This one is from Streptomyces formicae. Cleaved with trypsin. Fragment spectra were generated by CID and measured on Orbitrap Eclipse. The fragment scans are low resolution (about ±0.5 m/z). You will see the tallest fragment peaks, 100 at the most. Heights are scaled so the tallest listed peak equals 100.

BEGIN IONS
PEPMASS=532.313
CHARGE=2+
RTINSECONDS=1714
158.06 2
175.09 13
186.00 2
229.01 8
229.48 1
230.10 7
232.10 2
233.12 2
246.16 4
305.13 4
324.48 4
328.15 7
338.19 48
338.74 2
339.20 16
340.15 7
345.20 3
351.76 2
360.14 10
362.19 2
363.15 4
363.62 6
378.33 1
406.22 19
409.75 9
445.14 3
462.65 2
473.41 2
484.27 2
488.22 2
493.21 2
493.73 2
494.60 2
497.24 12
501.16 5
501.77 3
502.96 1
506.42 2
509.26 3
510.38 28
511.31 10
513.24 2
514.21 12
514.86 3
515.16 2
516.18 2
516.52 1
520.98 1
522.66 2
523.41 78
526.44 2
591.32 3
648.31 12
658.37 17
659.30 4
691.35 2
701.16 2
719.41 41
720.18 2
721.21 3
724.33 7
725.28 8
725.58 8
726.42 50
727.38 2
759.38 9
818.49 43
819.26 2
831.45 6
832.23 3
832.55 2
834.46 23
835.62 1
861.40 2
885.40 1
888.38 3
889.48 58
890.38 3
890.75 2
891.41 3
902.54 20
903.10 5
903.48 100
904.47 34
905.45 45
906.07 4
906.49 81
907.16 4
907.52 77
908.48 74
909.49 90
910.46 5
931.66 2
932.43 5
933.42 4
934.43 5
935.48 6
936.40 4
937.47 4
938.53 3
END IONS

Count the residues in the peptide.
The peptide is 8 residues long.

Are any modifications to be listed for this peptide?
Yes, the peptide is modified: a TMTpro tag on the N-terminus.

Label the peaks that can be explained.
y1 +R at 175.09 | y2 +A at 246.16 | y3 +V at 345.20 | y7 at 658.37 | b1 +(tmtpro)-T at 406.22 | b3 +QG at 591.32 | b4 +G at 648.31 | b5 +A at 719.41 | b6 +V at 818.49 | b7 +A at 889.48 | y1-NH3 at 158.06 | y3-NH3 at 328.15 | y6-NH3 at 513.24 | a5 at 691.35 | precursor-H2O++ at 523.41 | y7 isotope at 659.30 | b7 isotope at 890.38

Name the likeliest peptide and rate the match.
(tmtpro)-TQGGAVAR
Confidence: secure, 99%

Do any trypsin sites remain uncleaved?
No missed sites.

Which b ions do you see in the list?
b1, b3, b4, b5, b6 and b7.

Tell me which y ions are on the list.
y1, y2, y3 and y7.

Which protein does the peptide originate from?
Pyruvate kinase (KY5_1972c, A0A291Q5B4), residues 353 to 360 (other genes whose proteins hold it: 1).